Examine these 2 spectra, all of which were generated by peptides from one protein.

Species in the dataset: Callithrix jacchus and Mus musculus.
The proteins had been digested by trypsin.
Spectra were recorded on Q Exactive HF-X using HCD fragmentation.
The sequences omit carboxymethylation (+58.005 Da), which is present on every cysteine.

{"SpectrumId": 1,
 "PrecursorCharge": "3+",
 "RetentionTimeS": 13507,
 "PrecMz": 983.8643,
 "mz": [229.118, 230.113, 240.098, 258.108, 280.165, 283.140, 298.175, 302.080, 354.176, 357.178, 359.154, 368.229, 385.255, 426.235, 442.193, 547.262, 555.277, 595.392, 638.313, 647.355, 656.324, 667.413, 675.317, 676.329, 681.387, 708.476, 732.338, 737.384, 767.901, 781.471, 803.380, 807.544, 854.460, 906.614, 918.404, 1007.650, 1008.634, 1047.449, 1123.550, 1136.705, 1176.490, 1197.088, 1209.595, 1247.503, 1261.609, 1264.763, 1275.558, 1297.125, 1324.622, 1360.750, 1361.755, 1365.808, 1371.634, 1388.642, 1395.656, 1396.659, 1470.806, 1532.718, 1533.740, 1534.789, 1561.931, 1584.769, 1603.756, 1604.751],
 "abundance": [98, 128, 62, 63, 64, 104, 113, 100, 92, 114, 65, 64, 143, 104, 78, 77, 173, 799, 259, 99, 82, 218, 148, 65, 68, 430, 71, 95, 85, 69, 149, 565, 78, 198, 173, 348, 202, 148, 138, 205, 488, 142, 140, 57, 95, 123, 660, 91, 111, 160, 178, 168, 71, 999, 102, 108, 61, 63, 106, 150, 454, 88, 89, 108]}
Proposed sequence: (pyro)-QHLGQQGADEEVIPVTQETVVLPLPIR
Assignment confidence: firm, 99%
Fragment annotation: 229.118 [internal EV], 230.113 [internal TQ], 240.098 [internal QE-H2O], 258.108 [internal QE], 280.165 [internal PVT-H2O], 298.175 [internal PVT], 359.154 [internal TQE], 368.229 [y3-NH3], 385.255 [y3], 426.235 [internal PVTQ], 547.262 [b5], 555.277 [internal PVTQE], 595.392 [y5], 656.324 [internal PVTQET], 675.317 [b6], 708.476 [y6], 732.338 [b7], 781.471 [y14^2], 803.380 [b8], 807.544 [y7], 906.614 [y8], 918.404 [b9], 1047.449 [b10], 1136.705 [y10], 1176.490 [b11], 1264.763 [y11], 1275.558 [b12], 1365.808 [y12], 1388.642 [b13], 1561.931 [y14], 1584.769 [b15]

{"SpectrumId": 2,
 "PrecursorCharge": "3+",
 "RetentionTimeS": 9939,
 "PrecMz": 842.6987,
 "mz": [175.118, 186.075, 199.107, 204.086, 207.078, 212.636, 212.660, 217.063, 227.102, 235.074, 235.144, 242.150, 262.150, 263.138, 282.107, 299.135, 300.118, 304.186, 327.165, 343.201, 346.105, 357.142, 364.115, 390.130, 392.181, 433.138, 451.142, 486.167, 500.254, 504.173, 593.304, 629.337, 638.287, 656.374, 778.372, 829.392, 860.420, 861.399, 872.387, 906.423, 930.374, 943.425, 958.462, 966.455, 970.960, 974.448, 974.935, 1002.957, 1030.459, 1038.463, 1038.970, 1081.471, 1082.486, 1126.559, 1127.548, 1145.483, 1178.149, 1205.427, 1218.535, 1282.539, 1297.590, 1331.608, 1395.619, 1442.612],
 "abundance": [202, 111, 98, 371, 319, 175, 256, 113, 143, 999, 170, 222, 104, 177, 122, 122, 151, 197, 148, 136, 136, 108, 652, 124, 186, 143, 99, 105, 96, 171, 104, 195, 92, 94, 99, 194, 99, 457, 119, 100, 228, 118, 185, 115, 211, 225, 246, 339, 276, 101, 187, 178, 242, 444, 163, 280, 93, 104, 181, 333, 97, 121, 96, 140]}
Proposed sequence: M(ox)SESAGPEPTQLHDSASFTQM(ox)SR
Assignment confidence: firm, 99%
Fragment annotation: 175.118 [y1], 199.107 [internal PT], 207.078 [a2], 217.063 [b2-H2O], 227.102 [internal PE], 235.074 [b2], 242.150 [internal QL], 262.150 [y2], 300.118 [b3-CH4SO], 327.165 [internal PTQ], 346.105 [b3-H2O], 364.115 [b3], 433.138 [b4-H2O], 451.142 [b4], 504.173 [b5-H2O], 638.287 [y5], 829.392 [y15-CH4SO^2], 861.399 [y15^2], 872.387 [y7], 943.425 [y8], 966.455 [y9-CH4SO], 970.960 [y18-CH4SO^2], 974.448 [y17^2], 1002.957 [y18^2], 1030.459 [y9], 1038.463 [y19^2], 1038.970 [y19^2+i], 1145.483 [y10], 1218.535 [y11-CH4SO], 1282.539 [y11], 1395.619 [y12]

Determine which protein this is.
KIAA1549 like (KIAA1549L, A0A5F4WJC1, Callithrix jacchus).